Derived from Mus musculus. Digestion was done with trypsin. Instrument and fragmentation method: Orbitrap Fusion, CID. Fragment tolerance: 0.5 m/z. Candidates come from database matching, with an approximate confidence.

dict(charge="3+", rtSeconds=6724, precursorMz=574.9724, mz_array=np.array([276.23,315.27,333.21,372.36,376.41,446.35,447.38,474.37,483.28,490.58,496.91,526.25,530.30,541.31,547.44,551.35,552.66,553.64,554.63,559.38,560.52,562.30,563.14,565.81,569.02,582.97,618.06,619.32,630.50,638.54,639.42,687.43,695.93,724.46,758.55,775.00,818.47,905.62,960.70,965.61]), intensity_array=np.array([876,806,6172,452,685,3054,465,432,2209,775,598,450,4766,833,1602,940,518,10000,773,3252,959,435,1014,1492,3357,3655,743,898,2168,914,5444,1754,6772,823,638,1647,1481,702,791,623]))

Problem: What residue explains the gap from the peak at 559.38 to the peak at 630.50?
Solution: A residue mass of 71.04, that of alanine (A), matches the observed gap of 71.12.

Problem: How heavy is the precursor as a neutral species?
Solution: Computed: 1721.895 Da. Method: (m/z − 1.00728) × 3.

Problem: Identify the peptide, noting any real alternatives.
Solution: (tmt)-ISADAMM(ox)QALLGTR (confidence 0.95)

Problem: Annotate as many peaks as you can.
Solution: y2 276.23 | a1 or y3-H2O 315.27 | y3 333.21 | y4 446.35 | y4+i 447.38 | b7-H2O²⁺ 474.37 | b7²⁺ or b3-H2O 483.28 | y5-H2O 541.31 | b8²⁺ 547.44 | y5 559.38 | y5+i 560.52 | prec-H2O³⁺ 569.02 | b9²⁺ 582.97 | y6 630.50 | y12-H2O²⁺ 638.54 | b10²⁺ 639.42 | b5 687.43 | b11²⁺ 695.93 | b12²⁺ 724.46 | y7 758.55 | b13²⁺ 775.00 | b6 818.47 | y8 905.62 | b7 965.61

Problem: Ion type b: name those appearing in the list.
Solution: b5, b6, b7, b8, b9, b10, b11, b12 and b13.

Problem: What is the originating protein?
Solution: Troponin I, cardiac muscle (Tnni3, P48787), residues 150 to 163.